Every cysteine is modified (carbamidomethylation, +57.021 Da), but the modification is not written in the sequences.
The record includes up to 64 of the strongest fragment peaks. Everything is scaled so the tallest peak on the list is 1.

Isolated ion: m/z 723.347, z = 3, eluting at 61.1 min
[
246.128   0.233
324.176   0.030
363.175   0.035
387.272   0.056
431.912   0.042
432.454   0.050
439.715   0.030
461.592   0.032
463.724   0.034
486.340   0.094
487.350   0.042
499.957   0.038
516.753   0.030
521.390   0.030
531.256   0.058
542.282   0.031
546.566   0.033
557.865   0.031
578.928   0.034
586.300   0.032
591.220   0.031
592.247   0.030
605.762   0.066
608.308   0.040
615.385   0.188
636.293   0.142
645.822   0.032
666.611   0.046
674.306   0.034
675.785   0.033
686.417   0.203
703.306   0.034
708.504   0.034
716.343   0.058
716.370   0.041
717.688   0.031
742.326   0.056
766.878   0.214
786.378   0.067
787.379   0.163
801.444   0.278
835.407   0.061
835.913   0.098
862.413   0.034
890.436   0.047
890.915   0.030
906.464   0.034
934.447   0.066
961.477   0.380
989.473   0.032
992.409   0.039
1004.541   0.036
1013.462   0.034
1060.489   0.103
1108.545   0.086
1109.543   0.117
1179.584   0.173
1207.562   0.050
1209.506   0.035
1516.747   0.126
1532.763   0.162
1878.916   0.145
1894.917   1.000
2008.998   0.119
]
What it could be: {"CLPQHPQQAFCDAEVVIR": "99%"}
PTMs: only the fixed ones
Elemental formula: C93H146N28O28S2
Explained intensity: 67%
Cleavages seen: 11 of 17
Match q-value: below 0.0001
Precursor neutral mass: 2167.019 Da
Order not shown by the fragments: C1-L2, P3-Q4, P6-Q8, V16-R18
Labelled peaks: 387.272 -> y3 | 486.340 -> y4 | 615.385 -> y5 | 686.417 -> y6 | 801.444 -> y7 | 961.477 -> y8 | 1108.545 -> y9 | 1179.584 -> y10 | 1532.763 -> y13 | 766.878 -> y13 2+ | 835.407 -> y14 2+ | 1894.917 -> y16 | 636.293 -> b5 | 989.473 -> b8 | 1060.489 -> b9 | 1207.562 -> b10 | 890.436 -> y15-H2O 2+ | 890.915 -> y15-NH3 2+ | 675.785 -> b11-NH3 2+ | 246.128 -> a2 | 363.175 -> int(PQH) | 716.343 -> int(PQHPQQ) | 835.913 -> y14 2+ isotope | 1109.543 -> y9 isotope

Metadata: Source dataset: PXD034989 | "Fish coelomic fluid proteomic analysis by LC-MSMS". Enzyme used for proteolysis: trypsin. The data come from timsTOF Pro.